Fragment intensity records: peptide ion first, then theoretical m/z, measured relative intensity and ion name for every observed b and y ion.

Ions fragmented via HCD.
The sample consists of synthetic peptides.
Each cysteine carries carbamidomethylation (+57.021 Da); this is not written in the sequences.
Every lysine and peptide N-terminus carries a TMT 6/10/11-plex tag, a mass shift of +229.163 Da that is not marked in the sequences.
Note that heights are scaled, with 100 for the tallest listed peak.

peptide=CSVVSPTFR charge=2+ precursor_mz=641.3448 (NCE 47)
175.119;100 (y1)
322.187;12 (y2)
390.201;37 (b1)
423.235;4 (y3)
477.233;59 (b2)
520.288;14 (y4)
576.301;68 (b3)
607.320;9 (y5)
675.370;37 (b4)
706.388;4 (y6)
762.402;22 (b5)
892.489;6 (y8)

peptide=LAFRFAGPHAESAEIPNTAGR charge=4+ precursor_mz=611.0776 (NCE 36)
175.119;4 (y1)
232.140;2 (y2)
303.178;3 (y3)
308.164;13 (y6²⁺)
343.254;3 (b1)
359.234;1 (b4²⁺)
404.225;8 (y4)
409.571;15 (b9³⁺)
414.291;2 (b2)
433.250;6 (b10³⁺)
476.265;15 (b11³⁺)
496.798;27 (b7²⁺)
505.275;13 (b12³⁺)
518.268;19 (y5)
528.954;2 (b13³⁺)
545.324;15 (b8²⁺)
571.969;3 (b14³⁺)
613.853;24 (b9²⁺)
615.321;100 (y6)
649.372;8 (b10²⁺)
713.893;14 (b11²⁺)
728.405;9 (y7)
757.409;16 (b12²⁺)
792.928;16 (b13²⁺)
857.448;32 (y8)
928.485;3 (y9)
992.588;3 (b7)
1015.517;7 (y10)
1215.596;2 (y12)

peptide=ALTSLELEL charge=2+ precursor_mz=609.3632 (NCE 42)
132.102;16 (y1)
301.207;27 (b1)
414.291;29 (b2)
515.339;37 (b3)
602.371;92 (b4)
715.455;69 (b5)
844.498;100 (b6)
957.582;6 (b7)

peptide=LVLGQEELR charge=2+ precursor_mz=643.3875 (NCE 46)
175.119;100 (y1)
288.203;72 (y2)
343.254;88 (b1)
417.246;18 (y3)
442.323;76 (b2)
546.288;7 (y4)
555.407;37 (b3)
612.428;31 (b4)
731.368;12 (y6)
740.487;25 (b5)
844.452;15 (y7)
869.529;10 (b6)
943.521;15 (y8)

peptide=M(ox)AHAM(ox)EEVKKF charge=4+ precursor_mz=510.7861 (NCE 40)
166.086;4 (y1)
293.154;67 (b3²⁺)
328.673;21 (b4²⁺)
377.206;17 (b1)
402.191;4 (b5²⁺)
440.805;37 (y3²⁺)
448.243;31 (b2)
466.712;2 (b6²⁺)
490.339;53 (y4²⁺)
523.344;33 (y2)
531.233;4 (b7²⁺)
531.634;9 (y9³⁺)
554.860;67 (y5²⁺)
585.302;14 (b3)
619.381;100 (y6²⁺)
656.339;2 (b4)
692.899;15 (y7²⁺)
728.418;15 (y8²⁺)

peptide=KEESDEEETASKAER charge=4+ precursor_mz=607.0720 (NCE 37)
175.119;80 (y1)
358.739;20 (b2²⁺)
423.260;40 (b3²⁺)
496.290;60 (y7²⁺)
524.290;100 (b5²⁺)
560.812;40 (y8²⁺)
588.811;60 (b6²⁺)
625.333;20 (y9²⁺)
653.332;80 (b7²⁺)
684.363;20 (b12³⁺)
689.854;60 (y10²⁺)
708.042;20 (b13³⁺)
717.854;60 (b8²⁺)
751.056;100 (b14³⁺)
790.884;20 (y12²⁺)

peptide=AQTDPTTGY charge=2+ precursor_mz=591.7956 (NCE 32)
182.081;17 (y1)
239.103;12 (y2)
301.207;3 (b1)
340.150;5 (y3)
429.266;6 (b2)
530.314;6 (b3)
538.251;3 (y5)
645.341;100 (b4)
742.393;4 (b5)
843.441;17 (b6)
944.489;6 (b7)
1001.510;5 (b8)

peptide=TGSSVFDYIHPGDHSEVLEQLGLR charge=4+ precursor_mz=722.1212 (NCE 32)
175.119;27 (y1)
345.224;32 (y3)
458.309;23 (y4)
562.303;45 (b4)
581.616;18 (b14³⁺)
586.367;32 (y5)
610.627;18 (b15³⁺)
653.641;91 (b16³⁺)
661.372;82 (b5)
668.840;23 (b10²⁺)
686.664;50 (b17³⁺)
715.410;86 (y6)
724.358;9 (b18³⁺)
767.373;18 (b19³⁺)
775.402;100 (y14²⁺)
803.391;32 (b13²⁺)
804.405;14 (y21³⁺)
808.440;14 (b6)
828.494;73 (y7)
843.932;27 (y15²⁺)
871.920;18 (b14²⁺)
923.467;59 (b7)
927.562;27 (y8)
982.005;18 (y17²⁺)
1039.519;14 (y18²⁺)
1056.605;18 (y9)
1086.531;27 (b8)
1143.637;14 (y10)
1199.615;27 (b9)
1280.696;14 (y11)

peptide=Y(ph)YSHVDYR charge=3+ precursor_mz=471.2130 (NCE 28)
175.119;9 (y1)
338.182;94 (y2)
345.172;15 (y5²⁺)
430.681;37 (b4²⁺)
453.209;26 (y3)
473.200;4 (b1)
480.215;8 (b5²⁺)
537.728;100 (b6²⁺)
552.278;30 (y4)
619.260;4 (b7²⁺)
636.263;4 (b2)
689.337;2 (y5)
723.295;8 (b3)
860.354;2 (b4)

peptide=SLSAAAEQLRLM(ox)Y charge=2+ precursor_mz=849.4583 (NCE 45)
182.081;6 (y1)
317.202;100 (b1)
430.286;35 (b2)
517.318;44 (b3)
588.355;59 (b4)
628.862;11 (b10²⁺)
659.393;71 (b5)
730.430;44 (b6)
859.472;28 (b7)
987.531;16 (b8)
1100.615;6 (b9)

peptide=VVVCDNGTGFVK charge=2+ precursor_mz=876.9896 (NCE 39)
329.239;91 (b1)
376.276;100 (y1)
428.307;82 (b2)
475.344;18 (y2)
527.375;29 (b3)
622.413;17 (y3)
679.434;23 (y4)
687.406;8 (b4)
780.482;9 (y5)
802.433;26 (b5)
837.503;14 (y6)
916.476;9 (b6)
951.546;18 (y7)
1066.573;9 (y8)
1074.545;9 (b8)
1131.567;11 (b9)
1226.604;14 (y9)

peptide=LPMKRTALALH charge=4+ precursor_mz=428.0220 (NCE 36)
156.077;100 (y1)
269.161;5 (y2)
340.198;2 (y3)
343.254;21 (b1)
362.240;3 (b5³⁺)
395.923;3 (b6³⁺)
419.602;7 (b7³⁺)
453.282;2 (y4)
456.278;2 (y10³⁺)
457.297;23 (b8³⁺)
464.806;7 (b4²⁺)
480.976;48 (b9³⁺)
518.670;19 (b10³⁺)
524.319;1 (y5)
593.381;3 (b6²⁺)
628.899;7 (b7²⁺)
683.913;1 (y10²⁺)
685.441;18 (b8²⁺)
720.960;13 (b9²⁺)

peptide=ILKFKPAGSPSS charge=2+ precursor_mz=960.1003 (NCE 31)
290.135;13 (y3)
343.254;25 (b1)
377.167;2 (y4)
456.338;12 (b2)
602.278;21 (y7)
707.991;3 (b6²⁺)
732.435;5 (y10²⁺)
743.510;34 (b7²⁺)
772.021;22 (b8²⁺)
788.977;16 (y11²⁺)
813.596;17 (b3)
815.537;100 (b9²⁺)
907.579;24 (b11²⁺)
1106.604;10 (y9)
1317.922;16 (b5)
1463.862;5 (y10)
1543.034;2 (b8)
1576.946;6 (y11)

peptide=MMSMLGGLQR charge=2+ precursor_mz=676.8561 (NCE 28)
175.119;100 (y1)
361.211;83 (b1)
492.251;58 (b2)
530.305;38 (y5)
579.283;21 (b3)
643.389;33 (y6)
710.324;46 (b4)
774.429;21 (y7)
823.408;62 (b5)
861.461;58 (y8)
880.429;29 (b6)
937.451;62 (b7)
992.502;71 (y9)
1050.535;58 (b8)
1178.593;46 (b9)